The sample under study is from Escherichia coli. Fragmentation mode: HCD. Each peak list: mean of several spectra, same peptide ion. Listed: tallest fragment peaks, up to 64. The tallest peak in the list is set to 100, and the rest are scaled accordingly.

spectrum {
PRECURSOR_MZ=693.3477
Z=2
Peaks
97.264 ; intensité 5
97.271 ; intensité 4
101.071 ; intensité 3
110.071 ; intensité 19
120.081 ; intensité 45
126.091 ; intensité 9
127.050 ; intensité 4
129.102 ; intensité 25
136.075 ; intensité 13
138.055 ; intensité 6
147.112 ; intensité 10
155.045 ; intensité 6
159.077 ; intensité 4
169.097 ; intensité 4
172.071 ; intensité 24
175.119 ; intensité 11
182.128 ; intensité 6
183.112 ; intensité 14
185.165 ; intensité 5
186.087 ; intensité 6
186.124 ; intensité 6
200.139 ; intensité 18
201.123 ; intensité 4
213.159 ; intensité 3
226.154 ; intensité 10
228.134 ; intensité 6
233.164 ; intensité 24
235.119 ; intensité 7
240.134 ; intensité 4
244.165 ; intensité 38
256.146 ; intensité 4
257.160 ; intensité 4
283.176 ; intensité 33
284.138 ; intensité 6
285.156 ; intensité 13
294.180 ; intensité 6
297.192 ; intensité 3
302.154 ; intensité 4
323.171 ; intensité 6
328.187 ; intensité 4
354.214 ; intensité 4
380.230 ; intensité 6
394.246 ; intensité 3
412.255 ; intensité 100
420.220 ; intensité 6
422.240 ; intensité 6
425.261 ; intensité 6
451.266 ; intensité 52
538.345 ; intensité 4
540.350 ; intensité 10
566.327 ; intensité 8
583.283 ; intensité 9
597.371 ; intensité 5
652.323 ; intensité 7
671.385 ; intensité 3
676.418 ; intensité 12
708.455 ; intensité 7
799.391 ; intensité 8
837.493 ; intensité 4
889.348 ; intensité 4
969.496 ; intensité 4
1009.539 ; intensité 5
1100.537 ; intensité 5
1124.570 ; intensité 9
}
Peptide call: GNIMK(carb)FTEGAFK - 99%
Modified residues: carbamylation on K5
Share of listed intensity explained: 21%
Bonds covered: 7 of 11
Protein: Isocitrate dehydrogenase [NADP] (icd, P08200)
Organism: Escherichia coli
Stretches of unproven order: G1-N2, M4-K5, T7-E8, G9-A10
Assigned peaks:
m/z 120.081: imm F
m/z 129.102: y1-H2O
m/z 147.112: y1
m/z 155.045: b2-NH3
m/z 172.071: b2
m/z 257.160: a3
m/z 285.156: b3
m/z 294.180: y2
m/z 422.240: y4
m/z 652.323: y6
m/z 799.391: y7